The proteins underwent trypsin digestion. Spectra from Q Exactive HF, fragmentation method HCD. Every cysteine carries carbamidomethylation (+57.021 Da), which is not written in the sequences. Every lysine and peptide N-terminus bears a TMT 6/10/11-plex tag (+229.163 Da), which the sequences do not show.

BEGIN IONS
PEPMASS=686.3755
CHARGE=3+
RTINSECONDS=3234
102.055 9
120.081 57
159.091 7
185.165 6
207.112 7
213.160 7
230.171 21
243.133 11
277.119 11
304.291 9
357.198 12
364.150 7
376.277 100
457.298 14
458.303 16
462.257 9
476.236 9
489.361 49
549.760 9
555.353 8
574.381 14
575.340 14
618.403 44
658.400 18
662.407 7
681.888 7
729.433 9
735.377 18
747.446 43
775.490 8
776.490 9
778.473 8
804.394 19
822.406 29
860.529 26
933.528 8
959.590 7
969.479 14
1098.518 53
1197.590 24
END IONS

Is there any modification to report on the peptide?
Modifications to report: none.

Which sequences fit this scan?
TMLCSFEVLEELK
Probability: 0.99

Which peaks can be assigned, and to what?
mz,ion
102.06,imm. E
120.08,imm. F
185.17,int VL-CO
213.16,int VL
230.17,tag ion
243.13,int LE
277.12,int FE
364.15,int SFE
376.28,y1
462.26,b2
489.36,y2
575.34,b3
618.40,y3
729.43,y4-H2O
735.38,b4
747.45,y4
804.39,b5-H2O
822.41,b5
860.53,y5
959.59,y6
969.48,b6
1098.52,b7
1197.59,b8

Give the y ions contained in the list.
y1, y2, y3, y4, y5 and y6.

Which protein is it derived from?
Cathepsin F (Ctsf, Q499S6), residues 105 to 117.

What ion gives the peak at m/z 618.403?
Peak m/z 618.403 -> y3: the last 3 residues (ELK), charge 1+.